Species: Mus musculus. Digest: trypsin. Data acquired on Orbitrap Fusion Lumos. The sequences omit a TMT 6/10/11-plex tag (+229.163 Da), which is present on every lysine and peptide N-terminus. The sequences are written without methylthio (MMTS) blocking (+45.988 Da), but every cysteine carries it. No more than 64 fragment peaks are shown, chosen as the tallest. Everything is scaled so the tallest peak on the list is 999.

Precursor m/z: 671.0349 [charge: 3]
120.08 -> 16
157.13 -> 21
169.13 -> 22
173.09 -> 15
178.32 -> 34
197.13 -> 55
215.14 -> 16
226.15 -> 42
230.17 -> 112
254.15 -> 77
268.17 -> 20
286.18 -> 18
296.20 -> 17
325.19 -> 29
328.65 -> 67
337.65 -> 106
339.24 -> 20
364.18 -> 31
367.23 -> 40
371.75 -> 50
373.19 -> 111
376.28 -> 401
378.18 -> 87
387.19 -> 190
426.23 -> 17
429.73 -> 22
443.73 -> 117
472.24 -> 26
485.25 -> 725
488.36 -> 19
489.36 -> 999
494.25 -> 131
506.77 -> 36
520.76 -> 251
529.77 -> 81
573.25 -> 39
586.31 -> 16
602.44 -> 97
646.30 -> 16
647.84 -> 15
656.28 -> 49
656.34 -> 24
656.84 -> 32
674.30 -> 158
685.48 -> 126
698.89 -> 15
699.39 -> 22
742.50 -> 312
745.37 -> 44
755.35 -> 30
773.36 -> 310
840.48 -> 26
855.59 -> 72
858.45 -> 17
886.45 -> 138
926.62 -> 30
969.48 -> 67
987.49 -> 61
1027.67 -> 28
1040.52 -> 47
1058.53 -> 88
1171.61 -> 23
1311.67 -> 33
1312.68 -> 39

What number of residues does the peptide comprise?
14 residues long.

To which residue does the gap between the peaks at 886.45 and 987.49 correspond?
Gap: 101.04 | Match: threonine (T) | Residue mass: 101.05

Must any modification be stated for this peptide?
The answer is yes: phosphorylation on T11.

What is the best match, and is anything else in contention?
#1 HGCTVLTALGT(+79.97)ILK (confidence 0.99)

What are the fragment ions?
173.09 internal-TA, 197.13 internal-LT-H2O, 215.14 internal-LT, 230.17 tag ion, 268.17 internal-LTA-H2O, 286.18 internal-LTA, 328.65 b4-H2O 2+, 337.65 b4 2+, 339.24 a1, 367.23 b1, 371.75 y5-H3PO4 2+, 376.28 y1, 378.18 b5-H2O 2+, 387.19 b5 2+, 443.73 b6 2+, 485.25 b7-H2O 2+, 489.36 y2, 494.25 b7 2+, 520.76 b8-H2O 2+, 529.77 b8 2+, 573.25 b3, 586.31 b9 2+, 602.44 y3, 646.30 a4, 656.28 b4-H2O, 656.34 b11-H3PO4 2+, 656.84 b11-H3PO4 2+ 13C, 674.30 b4, 685.48 y4-H3PO4, 742.50 y5-H3PO4, 745.37 a5, 755.35 b5-H2O, 773.36 b5, 840.48 y5, 855.59 y6-H3PO4, 858.45 a6, 886.45 b6, 926.62 y7-H3PO4, 969.48 b7-H2O, 987.49 b7, 1027.67 y8-H3PO4, 1040.52 b8-H2O, 1058.53 b8, 1171.61 b9, 1311.67 b11-H3PO4, 1312.68 b11-H3PO4 13C

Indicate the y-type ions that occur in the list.
y1, y2, y3 and y5.

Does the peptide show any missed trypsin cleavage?
None.